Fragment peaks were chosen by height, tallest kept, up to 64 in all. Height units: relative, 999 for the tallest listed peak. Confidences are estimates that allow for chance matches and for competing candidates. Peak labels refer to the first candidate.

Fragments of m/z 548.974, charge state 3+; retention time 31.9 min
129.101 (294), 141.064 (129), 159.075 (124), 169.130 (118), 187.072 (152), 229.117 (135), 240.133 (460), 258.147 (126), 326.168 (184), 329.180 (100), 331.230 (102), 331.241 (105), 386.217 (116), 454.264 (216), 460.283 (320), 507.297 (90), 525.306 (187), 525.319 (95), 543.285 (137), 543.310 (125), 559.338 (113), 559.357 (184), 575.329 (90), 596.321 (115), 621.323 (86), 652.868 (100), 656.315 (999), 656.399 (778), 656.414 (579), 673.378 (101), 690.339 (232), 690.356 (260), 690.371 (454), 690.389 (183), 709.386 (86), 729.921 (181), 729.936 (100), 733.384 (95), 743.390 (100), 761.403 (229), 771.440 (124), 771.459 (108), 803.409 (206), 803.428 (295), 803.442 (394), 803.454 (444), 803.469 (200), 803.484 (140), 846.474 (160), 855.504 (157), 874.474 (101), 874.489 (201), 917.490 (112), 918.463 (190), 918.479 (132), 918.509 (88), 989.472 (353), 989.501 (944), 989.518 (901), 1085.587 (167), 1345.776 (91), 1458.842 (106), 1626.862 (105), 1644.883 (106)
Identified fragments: [(989.501, "b9"), (656.399, "y6"), (460.283, "y4"), (761.403, "b7"), (454.264, "int(PVEK)"), (525.306, "int(PVEKA)"), (326.168, "int(LDP)"), (729.921, "y13^2+"), (846.474, "a8"), (187.072, "b2"), (543.285, "prec-NH3^3+"), (771.440, "y7"), (159.075, "a2"), (386.217, "y7^2+"), (559.338, "y5"), (1644.883, "prec"), (1458.842, "y13"), (331.230, "y3"), (673.378, "y12^2+"), (874.474, "b8"), (743.390, "b7-H2O"), (329.180, "int(EKA)"), (1345.776, "y12")]
Peptide matches:
1. ADLFRGTLDPVEKAL: 99%
Mods: none
Elemental formula: C74H121N19O23
Explained intensity: 34%
Bond coverage: 8 of 14
Organism: Homo sapiens
Precursor neutral mass: 1643.900 Da

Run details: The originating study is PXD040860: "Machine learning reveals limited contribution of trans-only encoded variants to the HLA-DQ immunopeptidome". Sample: Homo sapiens. Conditions of this sample: run type: fraction series; strain: IHW09063; material: HLA-homozygous B lymphoblastoid cells; medium: RPMI with 15% fetal bovine serum and sodium pyruvate; extract: HLA-DQ-bound peptides (SPVL3 antibody affinity eluate); fraction: RP-HPLC fraction 23. No protease was used to prepare these peptides. What were the spectra measured on? TripleTOF 5600.